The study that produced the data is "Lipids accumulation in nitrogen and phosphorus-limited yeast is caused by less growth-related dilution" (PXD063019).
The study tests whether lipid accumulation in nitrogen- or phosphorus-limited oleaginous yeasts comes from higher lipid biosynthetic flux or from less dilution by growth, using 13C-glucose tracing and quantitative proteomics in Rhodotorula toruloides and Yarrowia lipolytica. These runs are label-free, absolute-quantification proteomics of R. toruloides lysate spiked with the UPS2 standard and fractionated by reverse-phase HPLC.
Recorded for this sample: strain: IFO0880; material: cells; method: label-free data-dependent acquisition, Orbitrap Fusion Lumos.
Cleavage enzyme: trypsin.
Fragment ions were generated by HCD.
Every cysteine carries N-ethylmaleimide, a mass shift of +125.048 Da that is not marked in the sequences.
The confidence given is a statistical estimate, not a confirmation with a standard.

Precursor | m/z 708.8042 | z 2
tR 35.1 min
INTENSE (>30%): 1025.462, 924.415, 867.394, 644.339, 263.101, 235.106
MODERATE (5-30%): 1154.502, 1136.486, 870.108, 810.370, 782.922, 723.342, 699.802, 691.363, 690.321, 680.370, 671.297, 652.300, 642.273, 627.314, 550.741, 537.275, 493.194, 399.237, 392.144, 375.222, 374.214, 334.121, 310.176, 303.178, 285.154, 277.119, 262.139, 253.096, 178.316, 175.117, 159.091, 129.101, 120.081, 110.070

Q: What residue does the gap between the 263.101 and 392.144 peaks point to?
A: The observed gap, 129.043, agrees with the residue mass of glutamate (E), 129.043.

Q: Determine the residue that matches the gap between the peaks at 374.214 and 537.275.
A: The step is 163.061; tyrosine (Y) has residue mass 163.063 and matches it.

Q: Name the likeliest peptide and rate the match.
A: DFETGGSADYAGAR [almost certain, 99%]

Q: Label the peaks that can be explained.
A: 120.081 is F immonium | 175.117 is y1 | 235.106 is a2 | 263.101 is b2 | 277.119 is FE internal | 303.178 is y3 | 374.214 is y4 | 392.144 is b3 | 493.194 is b4 | 537.275 is y5 | 652.300 is y6 | 699.802 is prec-H2O^2 | 723.342 is y7 | 810.370 is y8 | 867.394 is y9 | 924.415 is y10 | 1025.462 is y11 | 1136.486 is y12-H2O | 1154.502 is y12

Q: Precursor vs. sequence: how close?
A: m/z calculated: 708.8049. Resulting error: -1.1 ppm.